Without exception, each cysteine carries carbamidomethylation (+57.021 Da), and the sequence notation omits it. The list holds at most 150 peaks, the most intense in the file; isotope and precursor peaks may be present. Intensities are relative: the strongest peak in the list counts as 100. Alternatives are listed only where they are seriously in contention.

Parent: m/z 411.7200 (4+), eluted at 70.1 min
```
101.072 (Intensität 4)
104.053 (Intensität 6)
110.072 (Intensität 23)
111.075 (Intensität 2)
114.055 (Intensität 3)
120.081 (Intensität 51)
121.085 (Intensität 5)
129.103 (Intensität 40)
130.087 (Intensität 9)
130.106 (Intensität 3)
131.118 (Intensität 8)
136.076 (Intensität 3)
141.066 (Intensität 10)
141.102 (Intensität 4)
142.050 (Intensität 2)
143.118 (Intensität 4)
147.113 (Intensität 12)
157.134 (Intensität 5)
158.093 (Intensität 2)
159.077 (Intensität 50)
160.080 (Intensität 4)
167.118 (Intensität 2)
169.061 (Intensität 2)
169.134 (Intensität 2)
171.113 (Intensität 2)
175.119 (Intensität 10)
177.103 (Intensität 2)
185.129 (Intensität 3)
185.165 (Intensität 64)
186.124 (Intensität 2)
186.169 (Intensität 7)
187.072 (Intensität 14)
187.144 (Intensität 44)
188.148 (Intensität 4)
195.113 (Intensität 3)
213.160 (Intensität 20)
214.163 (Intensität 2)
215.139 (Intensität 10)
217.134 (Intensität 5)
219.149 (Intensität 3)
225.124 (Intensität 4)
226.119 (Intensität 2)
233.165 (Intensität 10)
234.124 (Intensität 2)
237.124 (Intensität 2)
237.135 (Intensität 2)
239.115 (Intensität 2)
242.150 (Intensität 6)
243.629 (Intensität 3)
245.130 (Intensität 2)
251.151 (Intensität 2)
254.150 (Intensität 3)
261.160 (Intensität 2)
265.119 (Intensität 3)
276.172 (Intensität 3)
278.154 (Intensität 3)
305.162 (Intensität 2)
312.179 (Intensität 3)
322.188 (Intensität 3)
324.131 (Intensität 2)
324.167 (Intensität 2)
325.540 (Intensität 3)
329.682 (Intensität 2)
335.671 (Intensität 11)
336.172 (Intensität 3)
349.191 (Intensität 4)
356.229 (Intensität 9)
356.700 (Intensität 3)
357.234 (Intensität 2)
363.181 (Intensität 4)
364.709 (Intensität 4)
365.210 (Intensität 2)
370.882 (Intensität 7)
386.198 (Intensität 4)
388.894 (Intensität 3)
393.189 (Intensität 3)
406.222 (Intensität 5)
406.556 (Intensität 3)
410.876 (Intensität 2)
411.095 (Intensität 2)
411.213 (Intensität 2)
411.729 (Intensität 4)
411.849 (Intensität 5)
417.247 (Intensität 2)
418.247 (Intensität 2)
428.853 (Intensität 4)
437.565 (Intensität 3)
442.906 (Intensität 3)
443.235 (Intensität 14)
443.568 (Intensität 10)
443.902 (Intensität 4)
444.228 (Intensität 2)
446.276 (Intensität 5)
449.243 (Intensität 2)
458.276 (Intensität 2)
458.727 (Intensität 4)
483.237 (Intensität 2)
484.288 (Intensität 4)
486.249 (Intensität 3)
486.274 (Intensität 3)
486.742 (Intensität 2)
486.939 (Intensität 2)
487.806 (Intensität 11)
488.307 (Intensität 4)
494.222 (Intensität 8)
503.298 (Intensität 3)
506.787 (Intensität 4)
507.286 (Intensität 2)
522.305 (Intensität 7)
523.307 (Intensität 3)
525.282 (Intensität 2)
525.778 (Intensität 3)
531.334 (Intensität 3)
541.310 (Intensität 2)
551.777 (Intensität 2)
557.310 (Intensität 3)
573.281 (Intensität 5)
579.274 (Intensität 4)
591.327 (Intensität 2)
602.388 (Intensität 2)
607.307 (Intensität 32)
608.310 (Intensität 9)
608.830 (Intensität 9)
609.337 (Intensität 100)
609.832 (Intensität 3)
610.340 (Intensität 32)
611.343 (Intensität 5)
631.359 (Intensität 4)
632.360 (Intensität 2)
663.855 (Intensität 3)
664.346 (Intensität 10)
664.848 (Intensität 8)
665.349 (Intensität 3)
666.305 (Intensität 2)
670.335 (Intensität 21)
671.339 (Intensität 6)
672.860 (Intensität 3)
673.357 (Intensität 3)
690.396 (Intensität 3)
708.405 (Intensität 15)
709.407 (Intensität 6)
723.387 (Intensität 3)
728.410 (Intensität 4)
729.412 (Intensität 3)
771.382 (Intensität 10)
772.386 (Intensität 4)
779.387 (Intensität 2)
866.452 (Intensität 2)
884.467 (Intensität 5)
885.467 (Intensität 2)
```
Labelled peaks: 147.113 -> y1 | 278.154 -> y2 | 349.191 -> y3 | 486.249 -> y4 | 243.629 -> y4^2 | 573.281 -> y5 | 670.335 -> y6 | 335.671 -> y6^2 | 771.382 -> y7 | 386.198 -> y7^2 | 884.467 -> y8 | 506.787 -> y9^2 | 608.830 -> y11^2 | 406.222 -> y11^3 | 672.860 -> y12^2 | 187.072 -> b2 | 129.103 -> y1-H2O | 130.087 -> y1-NH3 | 866.452 -> y8-H2O | 663.855 -> y12-H2O^2 | 664.346 -> y12-NH3^2 | 169.061 -> b2-H2O | 159.077 -> a2 | 393.189 -> internal PSHA | 446.276 -> internal GFKI | 101.072 -> imm Q | 104.053 -> imm M | 110.072 -> imm H | 120.081 -> imm F | 111.075 -> imm H isotope | 121.085 -> imm F isotope | 130.106 -> y1-H2O isotope | 160.080 -> a2 isotope | 336.172 -> y6^2 isotope | 406.556 -> y11^3 isotope | 507.286 -> y9^2 isotope | 664.848 -> y12-NH3^2 isotope | 665.349 -> y12-NH3^2 2nd isotope | 671.339 -> y6 isotope | 673.357 -> y12^2 isotope | 772.386 -> y7 isotope | 885.467 -> y8 isotope
Hits:
1. DALQGFKITPSHAMK (prob. 99%)
Modified residues: none
Formula: C73H118N20O21S
Cleavages seen: 12 of 14
Species: Homo sapiens
Measured neutral mass: 1642.851 Da
Order taken from the database: D1-A2, G5-F6

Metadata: The origin of the sample is Homo sapiens. The study develops serial RNA interactome capture (serIC), repeated oligo-dT purification of UV-crosslinked poly(A) RNA-protein complexes, and applies it to nuclei of proliferating K562 cells to define the nuclear RNA-binding proteome. UV-crosslinked samples are compared with non-crosslinked controls across several replicate experiments. Whole proteomes of nuclear and cytoplasmic fractions are also measured for protein abundance. The sample: strain: K562; material: cytoplasmic fraction; extract: total protein; method: nanoLC-MS/MS Q Exactive Plus, data-dependent. Enzymatic digestion was performed using trypsin. For these spectra the fragmentation method was HCD.